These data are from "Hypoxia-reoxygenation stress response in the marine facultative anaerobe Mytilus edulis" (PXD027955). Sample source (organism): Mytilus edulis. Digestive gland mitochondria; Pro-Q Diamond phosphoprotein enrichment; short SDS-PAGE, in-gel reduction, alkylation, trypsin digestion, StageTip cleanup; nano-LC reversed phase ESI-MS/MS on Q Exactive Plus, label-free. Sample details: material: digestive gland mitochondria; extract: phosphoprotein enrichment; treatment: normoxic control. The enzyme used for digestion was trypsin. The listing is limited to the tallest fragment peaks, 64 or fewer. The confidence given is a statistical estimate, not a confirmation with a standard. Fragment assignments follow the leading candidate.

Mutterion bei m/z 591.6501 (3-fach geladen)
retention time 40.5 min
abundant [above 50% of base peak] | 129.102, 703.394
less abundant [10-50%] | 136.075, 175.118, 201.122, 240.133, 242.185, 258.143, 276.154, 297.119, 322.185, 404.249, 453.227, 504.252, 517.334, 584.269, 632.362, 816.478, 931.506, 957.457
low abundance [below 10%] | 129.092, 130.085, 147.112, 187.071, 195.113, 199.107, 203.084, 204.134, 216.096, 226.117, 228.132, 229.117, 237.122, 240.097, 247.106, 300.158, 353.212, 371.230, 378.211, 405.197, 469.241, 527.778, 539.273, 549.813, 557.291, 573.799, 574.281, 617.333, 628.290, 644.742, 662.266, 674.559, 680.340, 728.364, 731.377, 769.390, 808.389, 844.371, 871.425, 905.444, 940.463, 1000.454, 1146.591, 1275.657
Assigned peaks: 147.112 y1 +K, 276.154 y2 +E, 404.249 y3 +K, 517.334 y4 +I, 632.362 y5 +D, 703.394 y6 +A, 816.478 y7 +L, 931.506 y8 +D, 1146.591 y11 +GGT, 573.799 y11++, 242.185 b2 +LK, 371.230 b3 +E, 957.457 b10, 129.102 y1-H2O, 130.085 y1-NH3, 258.143 y2-H2O, 353.212 b3-H2O, 539.273 b5-NH3, 187.071 int AD, 201.122 int DL-CO, 216.096 int GGT, 229.117 int DL
Candidate: LKEQGAGGTDLADIKEK
Conf.: high, 99%
PTMs: none | Elemental formula: C75H129N21O28 | Calculated mass: 1771.9316 Da | Precursor mass error: -1.8 ppm | Intensity explained: 58% | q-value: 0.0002 | Protein: Kinesin-like KIF1-type domain-containing protein (MEDL_16480, A0A8S3R3X3) | Position in protein: 39-55 | Observed mass: 1771.928 Da | Stretches of unproven order: L1-K2, Q4-A6, G7-T9